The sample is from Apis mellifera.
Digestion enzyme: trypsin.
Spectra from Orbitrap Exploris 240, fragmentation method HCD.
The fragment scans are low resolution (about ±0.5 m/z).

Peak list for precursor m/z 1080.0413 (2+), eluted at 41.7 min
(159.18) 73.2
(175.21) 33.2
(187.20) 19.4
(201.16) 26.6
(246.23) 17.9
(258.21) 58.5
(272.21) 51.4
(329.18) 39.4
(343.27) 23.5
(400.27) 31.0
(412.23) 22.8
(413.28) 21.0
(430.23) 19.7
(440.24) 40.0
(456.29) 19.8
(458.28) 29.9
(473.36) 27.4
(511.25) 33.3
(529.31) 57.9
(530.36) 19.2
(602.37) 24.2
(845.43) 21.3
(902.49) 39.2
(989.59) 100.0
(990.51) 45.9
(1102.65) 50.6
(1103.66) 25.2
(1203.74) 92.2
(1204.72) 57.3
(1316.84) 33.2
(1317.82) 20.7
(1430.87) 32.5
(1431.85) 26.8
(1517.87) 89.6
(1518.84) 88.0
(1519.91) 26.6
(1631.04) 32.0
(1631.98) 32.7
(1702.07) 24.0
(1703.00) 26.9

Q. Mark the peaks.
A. imm W 159.18, y1 175.21, b2 201.16, y2 246.23, b3 272.21, a4 430.23, b4-H2O 440.24, y4-NH3 456.29, b4 458.28, y4 473.36, b5-H2O 511.25, b5 529.31, b5 iso1 530.36, y5 602.37, y7 845.43, y8 902.49, y9 989.59, y9 iso1 990.51, y10 1102.65, y10 iso1 1103.66, y11 1203.74, y11 iso1 1204.72, y12 1316.84, y12 iso1 1317.82, y13 1430.87, y13 iso1 1431.85, y14 1517.87, y14 iso1 1518.84, y15 1631.04, y15 iso1 1631.98, y16 1702.07, y16 iso1 1703.00

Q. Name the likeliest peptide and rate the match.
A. EAAWAISNLTISGNEEQVAR (prob. 99%)

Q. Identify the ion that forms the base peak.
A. m/z 989.59: y9, the last 9 residues (SGNEEQVAR), charge 1+.

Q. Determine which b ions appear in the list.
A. b2, b3, b4 and b5.

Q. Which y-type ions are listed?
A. y1, y2, y4, y5, y7, y8, y9, y10, y11, y12, y13, y14, y15 and y16.

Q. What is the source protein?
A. Importin subunit alpha (412511, A0A7M7LQY8), residues 385 to 404.